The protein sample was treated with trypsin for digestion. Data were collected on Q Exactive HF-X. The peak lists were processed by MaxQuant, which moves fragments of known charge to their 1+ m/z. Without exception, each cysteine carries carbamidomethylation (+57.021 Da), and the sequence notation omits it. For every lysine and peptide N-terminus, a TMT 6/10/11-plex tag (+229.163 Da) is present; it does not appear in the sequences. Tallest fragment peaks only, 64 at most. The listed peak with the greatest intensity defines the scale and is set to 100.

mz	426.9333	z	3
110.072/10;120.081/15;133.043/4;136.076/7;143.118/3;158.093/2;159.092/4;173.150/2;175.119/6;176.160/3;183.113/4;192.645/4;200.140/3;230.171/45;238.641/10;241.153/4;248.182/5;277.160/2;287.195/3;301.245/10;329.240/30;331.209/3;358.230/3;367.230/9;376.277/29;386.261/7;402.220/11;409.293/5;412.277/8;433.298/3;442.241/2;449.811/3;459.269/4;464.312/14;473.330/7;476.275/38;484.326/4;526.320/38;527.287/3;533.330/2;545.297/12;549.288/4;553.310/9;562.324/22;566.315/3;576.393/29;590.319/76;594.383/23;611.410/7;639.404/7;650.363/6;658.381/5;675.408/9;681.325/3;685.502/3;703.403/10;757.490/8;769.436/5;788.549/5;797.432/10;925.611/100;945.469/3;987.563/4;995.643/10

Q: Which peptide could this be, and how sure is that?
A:
1. VM(+15.99)NLISK (confidence 95%)

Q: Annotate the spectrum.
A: 230.17 -> intact tag, 301.25 -> a1, 329.24 -> b1, 376.28 -> y1, 412.28 -> b2-CH4SO, 476.28 -> b2, 526.32 -> b3-CH4SO, 562.32 -> a3, 576.39 -> y3, 590.32 -> b3, 639.40 -> b4-CH4SO, 675.41 -> a4, 703.40 -> b4

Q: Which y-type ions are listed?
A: y1 and y3.

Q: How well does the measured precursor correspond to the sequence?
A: Theory gives m/z 426.9334; the error is then -0.2 ppm.